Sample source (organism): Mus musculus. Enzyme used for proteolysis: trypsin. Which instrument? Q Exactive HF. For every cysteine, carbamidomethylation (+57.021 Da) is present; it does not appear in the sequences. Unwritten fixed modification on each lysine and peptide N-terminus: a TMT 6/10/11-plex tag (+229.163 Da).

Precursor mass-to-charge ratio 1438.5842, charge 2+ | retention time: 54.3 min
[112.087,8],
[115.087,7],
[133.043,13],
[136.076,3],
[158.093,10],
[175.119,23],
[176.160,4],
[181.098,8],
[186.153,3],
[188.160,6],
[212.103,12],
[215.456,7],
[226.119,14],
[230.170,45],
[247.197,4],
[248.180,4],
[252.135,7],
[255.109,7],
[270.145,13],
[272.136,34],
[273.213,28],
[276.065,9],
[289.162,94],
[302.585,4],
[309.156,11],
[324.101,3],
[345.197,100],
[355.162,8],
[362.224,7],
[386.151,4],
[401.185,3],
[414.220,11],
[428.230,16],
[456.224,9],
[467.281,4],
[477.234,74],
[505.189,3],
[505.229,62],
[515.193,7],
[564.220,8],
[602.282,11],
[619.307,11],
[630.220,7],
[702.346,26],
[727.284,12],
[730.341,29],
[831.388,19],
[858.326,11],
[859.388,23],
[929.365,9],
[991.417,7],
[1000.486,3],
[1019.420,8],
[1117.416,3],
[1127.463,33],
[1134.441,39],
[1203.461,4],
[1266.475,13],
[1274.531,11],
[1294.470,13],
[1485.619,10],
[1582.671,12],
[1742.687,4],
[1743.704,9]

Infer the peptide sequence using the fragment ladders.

Precursor (2+) at m/z 1438.5842: neutral mass 2875.154 Da.

y ions in order from the C-terminus, measured from water plus a proton (19.018):
y1 175.119: +156.101 = R
y2 289.162: +114.043 = N
y4 564.220: +275.058 = possibly C(+57.02) + D
y5 727.284: +163.064 = Y
y6 858.326: +131.042 = M
y7 929.365: +71.039 = A
y9 1127.463: +198.098 = possibly P + T
y10 1274.531: +147.068 = F
y12 1485.619: +211.088 = possibly N + P
y13 1582.671: +97.052 = P
Difference between MH+ and the last y ion: 1293.49 = a gap (residues unknown)

The b series goes from the N-terminus, and its starting value is a proton (1.007):
b1 345.197: +344.190 = D with the terminal +229.16
b2 505.229: +160.032 = C(+57.02)
b3 602.282: +97.053 = P
b4 730.341: +128.059 = Q
b5 859.388: +129.047 = E
b6 1019.420: +160.032 = C(+57.02)
b7 1134.441: +115.021 = D
b8 1294.470: +160.029 = C(+57.02)

Partial sequence: DCPQECDCP[gap 211.088]F[gap 198.098]AMY[gap 275.058]NR.

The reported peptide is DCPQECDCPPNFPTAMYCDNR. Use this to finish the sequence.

211.088 = PN (calculated 211.096)
198.098 = PT (calculated 198.100)
275.058 = C[+57.0215]D (calculated 275.058)
The whole peptide comes to 2875.133 Da, against 2875.154 measured.

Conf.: 0.99
Assigned peaks: 112.087 R-17 immonium | 133.043 C(cam) immonium | 136.076 Y immonium | 158.093 y1-17 | 175.119 y1 | 212.103 PN internal | 226.119 PQ internal | 230.170 cleaved tag | 252.135 PTA-18 internal | 270.145 PTA internal | 272.136 y2-17 | 276.065 CD internal | 289.162 y2 | 309.156 PPN internal | 324.101 YC internal | 345.197 b1 | 355.162 PQE internal | 386.151 CPQ internal | 401.185 PTAM internal | 456.224 PPNF internal | 477.234 a2 | 505.229 b2 | 515.193 CPQE internal | 564.220 y4 | 602.282 b3 | 630.220 PQECD internal | 702.346 a4 | 727.284 y5 | 730.341 b4 | 831.388 a5 | 858.326 y6 | 859.388 b5 | 929.365 y7 | 991.417 a6 | 1019.420 b6 | 1117.416 b7-17 | 1127.463 y9 | 1134.441 b7 | 1266.475 y20^2+ | 1274.531 y10 | 1294.470 b8 | 1485.619 y12 | 1582.671 y13